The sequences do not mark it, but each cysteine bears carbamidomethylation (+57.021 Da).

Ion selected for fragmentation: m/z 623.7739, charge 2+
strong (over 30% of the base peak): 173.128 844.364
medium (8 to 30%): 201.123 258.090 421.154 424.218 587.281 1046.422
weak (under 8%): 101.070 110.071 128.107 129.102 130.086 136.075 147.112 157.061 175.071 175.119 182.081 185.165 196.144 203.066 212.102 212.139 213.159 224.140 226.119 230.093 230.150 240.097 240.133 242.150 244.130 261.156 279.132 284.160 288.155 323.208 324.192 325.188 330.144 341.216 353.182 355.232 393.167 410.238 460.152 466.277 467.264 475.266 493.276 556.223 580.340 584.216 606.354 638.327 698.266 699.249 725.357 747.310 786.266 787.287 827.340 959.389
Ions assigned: 147.11 [y(1)]; 261.16 [y(2)]; 424.22 [y(3)]; 587.28 [y(4)]; 747.31 [y(5)]; 844.36 [y(6)]; 959.39 [y(7)]; 1046.42 [y(8)]; 201.12 [b(2)]; 288.16 [b(3)]; 129.10 [y(1)-H2O]; 130.09 [y(1)-NH3]; 244.13 [y(2)-NH3]; 827.34 [y(6)-NH3]; 173.13 [a(2)]; 175.07 [internal SD-CO]; 203.07 [internal SD]; 230.09 [internal PC-CO]; 258.09 [internal PC]; 421.15 [internal PCY]; 460.15 [internal SDPC]; 584.22 [internal PCYY]; 136.08 [Y immonium]
Top hit: SLSDPCYYNK (very high, 99%)
Formula: C54H79N13O19S
Monoisotopic mass: 1245.5336 Da
Cleavages seen: 8 of 9
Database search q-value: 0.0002
Neutral mass: 1245.533 Da
Order not shown by the fragments: S1-L2

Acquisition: Conditions of this sample: material: cells. enzyme=trypsin. Tandem mass spectra were obtained on Orbitrap Fusion Lumos.